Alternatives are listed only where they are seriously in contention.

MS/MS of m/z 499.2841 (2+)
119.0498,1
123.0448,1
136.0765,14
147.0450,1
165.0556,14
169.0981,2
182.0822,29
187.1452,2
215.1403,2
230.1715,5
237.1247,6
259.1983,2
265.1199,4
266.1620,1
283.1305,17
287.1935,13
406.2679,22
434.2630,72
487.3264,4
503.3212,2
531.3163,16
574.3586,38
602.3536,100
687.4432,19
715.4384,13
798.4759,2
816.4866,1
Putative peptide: [TMT6plex]-GFPAITY [very high]
Mods: a TMT 6/10/11-plex tag on the N-terminus
Mass error: +5.3 ppm
Intensity explained: 93%
Bonds covered: 6 of 6
Protein: Extracellular solute-binding protein family 5 (Dhaf_3016, B8FZX8)
Protein positions: 388-394
Precursor neutral mass: 996.554 Da
Specificity: one end was not made by the enzyme
Order taken from the database: none
Annotation: 136.0765 imm Y | 169.0981 PA internal | 182.0822 y1 | 187.1452 IT-CO internal | 215.1403 IT internal | 230.1715 intact tag | 259.1983 a1 | 265.1199 y2-H2O | 283.1305 y2 | 287.1935 b1 | 406.2679 a2 | 434.2630 b2 | 503.3212 a3 | 531.3163 b3 | 574.3586 a4 | 602.3536 b4 | 687.4432 a5 | 715.4384 b5 | 798.4759 b6-H2O | 816.4866 b6

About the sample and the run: Sample source (organism): Desulfitobacterium hafniense DCB-2. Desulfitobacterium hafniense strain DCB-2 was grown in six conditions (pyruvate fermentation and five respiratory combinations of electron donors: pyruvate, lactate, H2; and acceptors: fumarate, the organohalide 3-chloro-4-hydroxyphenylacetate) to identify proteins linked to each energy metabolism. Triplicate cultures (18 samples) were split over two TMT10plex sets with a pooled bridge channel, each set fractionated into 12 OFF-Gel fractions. Recorded for this sample: strain: DCB-2; material: cells; extract: OFF-Gel peptide fraction; fraction: 04. The proteins underwent trypsin digestion. MS/MS on Orbitrap Fusion Lumos, fragmentation by HCD.